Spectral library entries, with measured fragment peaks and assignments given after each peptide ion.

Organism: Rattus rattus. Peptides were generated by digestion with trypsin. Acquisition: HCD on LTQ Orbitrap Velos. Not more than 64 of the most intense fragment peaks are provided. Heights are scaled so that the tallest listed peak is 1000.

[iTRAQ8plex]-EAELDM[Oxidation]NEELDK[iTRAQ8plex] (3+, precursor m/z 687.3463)
m/z 1009.478: 180 b_6; m/z 945.482: 90 b_6-64; m/z 937.511: 59 y_5; m/z 862.443: 792 b_5; m/z 861.448: 53; m/z 844.433: 90 b_5-18; m/z 808.469: 338 y_4; m/z 790.460: 127 y_4-18; m/z 764.445: 56; m/z 747.417: 466 b_4;
m/z 729.405: 62 b_4-18; m/z 719.422: 71 a_4; m/z 679.426: 556 y_3; m/z 650.794: 60; m/z 634.332: 1000 b_3; m/z 626.786: 128; m/z 616.322: 51 b_3-18; m/z 606.336: 102 a_3; m/z 594.787: 153; m/z 586.277: 59;
m/z 566.343: 898 y_2; m/z 530.265: 97; m/z 521.260: 50; m/z 505.290: 406 b_2; m/z 481.757: 73; m/z 477.295: 49 a_2; m/z 451.316: 834 y_1; m/z 450.314: 46; m/z 445.120: 607; m/z 434.253: 657 b_1;
m/z 429.089: 125; m/z 391.129: 54 internal M[Oxidation]NE; m/z 377.113: 87 internal DM[Oxidation]N; m/z 376.154: 74 internal LDM[Oxidation]; m/z 373.137: 66 internal NEE; m/z 355.125: 44 internal NEE-18; m/z 305.210: 143 whole tag; m/z 263.070: 197 internal DM[Oxidation]; m/z 262.086: 93 internal M[Oxidation]N; m/z 259.093: 49 internal EE;
m/z 244.093: 136 internal NE; m/z 241.082: 49 internal EE-18; m/z 229.118: 93 internal LD; m/z 226.082: 122 internal NE-18; m/z 223.201: 86; m/z 221.194: 181; m/z 219.194: 338; m/z 217.064: 46; m/z 216.098: 52 internal NE-28; m/z 205.190: 102;
m/z 203.184: 174; m/z 201.184: 345; m/z 199.072: 57; m/z 197.129: 49; m/z 188.110: 48; m/z 182.045: 57; m/z 175.119: 55; m/z 149.116: 58; m/z 147.109: 101; m/z 145.108: 112;
m/z 143.101: 90; m/z 141.094: 105; m/z 139.087: 55; m/z 102.055: 107 imm(E)
ID confidence: very strong, 99%

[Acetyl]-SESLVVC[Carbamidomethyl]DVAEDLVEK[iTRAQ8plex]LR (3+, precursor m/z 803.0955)
m/z 1376.804: 31 y_9; m/z 1305.766: 28 y_8; m/z 1176.725: 65 y_7; m/z 1061.696: 83 y_6; m/z 975.038: 67 y_14^2; m/z 948.612: 91 y_5; m/z 925.502: 149 y_13^2; m/z 875.968: 161 y_12^2; m/z 867.461: 27 y_12-17^2; m/z 849.542: 108 y_4;
m/z 795.954: 61 y_11^2; m/z 738.439: 118 y_10^2; m/z 720.501: 68 y_3; m/z 688.906: 89 y_9^2; m/z 653.386: 38 y_8^2; m/z 588.865: 42 y_7^2; m/z 558.277: 97 b_5; m/z 531.351: 100 y_6^2; m/z 474.810: 15 y_5^2; m/z 474.202: 78 internal VVC[Carbamidomethyl]D;
m/z 459.209: 197 b_4; m/z 446.170: 45 internal C[Carbamidomethyl]DVA; m/z 445.120: 91; m/z 441.198: 473 b_4-18; m/z 431.214: 26 a_4; m/z 425.275: 20 y_4^2; m/z 423.187: 21; m/z 413.203: 57; m/z 375.134: 283 internal VC[Carbamidomethyl]D; m/z 359.175: 20 internal VVC[Carbamidomethyl];
m/z 347.133: 50 b_3 isotope; m/z 346.125: 313 b_3; m/z 328.114: 1000 b_3-18; m/z 318.130: 73 a_3; m/z 316.114: 22 internal AED; m/z 312.156: 23; m/z 310.104: 93; m/z 300.192: 28 internal SLV; m/z 288.203: 49 y_2; m/z 284.124: 29;
m/z 276.065: 183 internal C[Carbamidomethyl]D; m/z 260.107: 50 internal VC[Carbamidomethyl]; m/z 259.092: 54 b_2; m/z 241.082: 217 b_2-18; m/z 221.194: 25; m/z 219.194: 48; m/z 213.160: 23 internal LV; m/z 205.190: 24; m/z 203.184: 44; m/z 201.184: 77;
m/z 201.124: 43 internal SL; m/z 199.144: 30 internal VV; m/z 199.072: 187; m/z 187.108: 17; m/z 185.165: 24 internal LV-28; m/z 185.056: 20; m/z 181.061: 88; m/z 175.119: 88 y_1; m/z 173.129: 35 internal SL-28; m/z 171.149: 53 internal VV-28;
m/z 133.043: 48 imm(C(cam)); m/z 130.050: 116 b_1; m/z 112.040: 37; m/z 102.055: 54 a_1
ID confidence: very strong, 99%

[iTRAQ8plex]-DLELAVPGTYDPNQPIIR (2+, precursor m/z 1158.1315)
m/z 846.482: 170 b_5; m/z 837.493: 627 y_7; m/z 820.467: 39 y_7-17; m/z 818.488: 21 a_5; m/z 775.445: 268 b_4; m/z 774.452: 19; m/z 747.451: 76 a_4; m/z 723.413: 26 y_6-17; m/z 662.361: 596 b_3; m/z 661.361: 30;
m/z 644.353: 26 b_3-18; m/z 634.367: 132 a_3; m/z 626.397: 20 y_5; m/z 609.372: 18 y_5-17; m/z 550.297: 40 internal PNQPI; m/z 534.218: 100 internal PGTYD; m/z 533.320: 216 b_2; m/z 522.302: 16; m/z 516.204: 28; m/z 505.324: 80 a_2;
m/z 498.339: 99 y_4; m/z 481.312: 102 y_4-17; m/z 445.120: 18; m/z 444.180: 19; m/z 437.212: 35 internal PNQP; m/z 420.235: 1000 b_1; m/z 419.230: 42; m/z 391.197: 16; m/z 368.156: 16; m/z 340.161: 178 internal PNQ;
m/z 339.203: 18 internal QPI; m/z 324.227: 31 internal PII; m/z 323.134: 42; m/z 322.235: 36; m/z 312.167: 19; m/z 305.209: 19 whole tag; m/z 288.203: 22 y_2; m/z 287.142: 16; m/z 271.176: 76 y_2-17; m/z 256.129: 26 internal PGT;
m/z 243.133: 19 internal LE; m/z 243.108: 23 internal NQ; m/z 229.129: 43; m/z 228.170: 17; m/z 221.194: 19; m/z 219.194: 33; m/z 212.103: 114 internal PN; m/z 211.144: 79 internal PI; m/z 205.190: 29; m/z 203.183: 59;
m/z 201.184: 99; m/z 199.180: 15; m/z 183.149: 78 internal PI-28; m/z 175.119: 151 y_1; m/z 167.081: 22; m/z 158.092: 28 y_1-17; m/z 156.113: 24; m/z 155.081: 17 internal PG; m/z 149.116: 17; m/z 147.109: 31;
m/z 145.107: 36; m/z 143.101: 30; m/z 141.094: 29; m/z 139.086: 21
ID confidence: very strong, 99%

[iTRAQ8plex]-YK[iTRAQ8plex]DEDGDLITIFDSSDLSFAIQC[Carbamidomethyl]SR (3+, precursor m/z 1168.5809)
m/z 1518.217: 17; m/z 1514.086: 27; m/z 1240.566: 15; m/z 1128.535: 15; m/z 1127.504: 35; m/z 1082.542: 43 y_9 isotope; m/z 1081.552: 60 y_9; m/z 1015.599: 19 b_3; m/z 968.464: 80 y_8; m/z 964.461: 14;
m/z 955.456: 17; m/z 937.008: 15; m/z 927.501: 15 b_11-18^2; m/z 881.424: 47 y_7; m/z 879.967: 58 b_10^2; m/z 870.963: 297 b_10-18^2; m/z 870.466: 24; m/z 857.959: 45; m/z 830.432: 19; m/z 829.443: 110 b_9^2;
m/z 815.454: 36; m/z 772.901: 317 b_8^2; m/z 772.406: 25; m/z 763.895: 19 b_8-18^2; m/z 758.906: 56; m/z 734.363: 71 y_6; m/z 716.360: 807 b_7^2; m/z 715.859: 99; m/z 707.354: 31 b_7-18^2; m/z 680.370: 17;
m/z 667.356: 16; m/z 663.326: 47 y_5; m/z 646.403: 31; m/z 630.336: 220 b_5^2; m/z 629.833: 18; m/z 572.816: 25 b_4^2; m/z 550.241: 95 y_4; m/z 533.213: 15 y_4-17; m/z 517.368: 16; m/z 508.301: 121 b_3^2;
m/z 507.798: 22; m/z 468.272: 54 b_1; m/z 450.786: 27 b_2^2; m/z 445.250: 19; m/z 445.120: 1000; m/z 440.276: 19 a_1; m/z 429.089: 193; m/z 422.181: 48 y_3; m/z 404.277: 50; m/z 305.208: 25 whole tag;
m/z 262.151: 21 y_2; m/z 221.193: 30; m/z 219.194: 56; m/z 215.139: 15 internal IT; m/z 205.191: 24; m/z 203.183: 60; m/z 201.184: 91; m/z 187.144: 47 internal IT-28; m/z 175.118: 26 y_1; m/z 147.109: 28;
m/z 145.102: 27; m/z 143.100: 30; m/z 141.094: 27; m/z 139.087: 22
ID confidence: very strong, 99%